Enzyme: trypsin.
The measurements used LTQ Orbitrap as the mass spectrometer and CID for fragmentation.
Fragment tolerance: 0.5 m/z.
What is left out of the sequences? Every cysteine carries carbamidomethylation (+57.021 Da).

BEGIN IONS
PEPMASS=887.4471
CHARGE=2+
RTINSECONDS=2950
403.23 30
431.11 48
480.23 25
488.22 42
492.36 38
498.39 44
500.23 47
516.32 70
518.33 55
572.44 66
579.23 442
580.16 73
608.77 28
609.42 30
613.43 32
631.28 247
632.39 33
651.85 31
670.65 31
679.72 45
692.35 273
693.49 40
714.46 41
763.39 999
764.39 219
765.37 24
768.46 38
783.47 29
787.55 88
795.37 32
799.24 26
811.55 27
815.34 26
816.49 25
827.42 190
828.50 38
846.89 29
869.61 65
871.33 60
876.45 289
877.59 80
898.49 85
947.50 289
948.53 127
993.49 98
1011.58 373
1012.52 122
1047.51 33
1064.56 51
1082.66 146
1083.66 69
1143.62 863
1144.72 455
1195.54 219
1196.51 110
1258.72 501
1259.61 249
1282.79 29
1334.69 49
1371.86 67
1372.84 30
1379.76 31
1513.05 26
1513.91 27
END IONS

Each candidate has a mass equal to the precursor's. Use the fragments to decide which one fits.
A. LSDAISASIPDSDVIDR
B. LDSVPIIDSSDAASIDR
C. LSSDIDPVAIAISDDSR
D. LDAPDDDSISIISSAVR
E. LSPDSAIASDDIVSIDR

Answer: C
Match counts for b and y ions: 4 for A, 4 for B, 21 for C, 2 for D and 4 for E.

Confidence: very strong
Peak annotations:
- 492.36: y4
- 579.23: y5
- 692.35: y6
- 763.39: y7
- 876.45: y8
- 947.50: y9
- 1143.62: y11
- 572.44: y11^2+
- 1258.72: y12
- 1371.86: y13
- 787.55: y15^2+
- 403.23: b4
- 516.32: b5
- 631.28: b6
- 827.42: b8
- 898.49: b9
- 1011.58: b10
- 1082.66: b11
- 1195.54: b12
- 1282.79: b13
- 498.39: b5-H2O
- 613.43: b6-H2O
- 993.49: b10-H2O
- 1064.56: b11-H2O
- 1379.76: b14-H2O
- 488.22: a5
- 580.16: y5 13C
- 632.39: b6 13C
- 693.49: y6 13C
- 764.39: y7 13C
- 828.50: b8 13C
- 877.59: y8 13C
- 948.53: y9 13C
- 1012.52: b10 13C
- 1083.66: b11 13C
- 1144.72: y11 13C
- 1196.51: b12 13C
- 1259.61: y12 13C
- 1372.84: y13 13C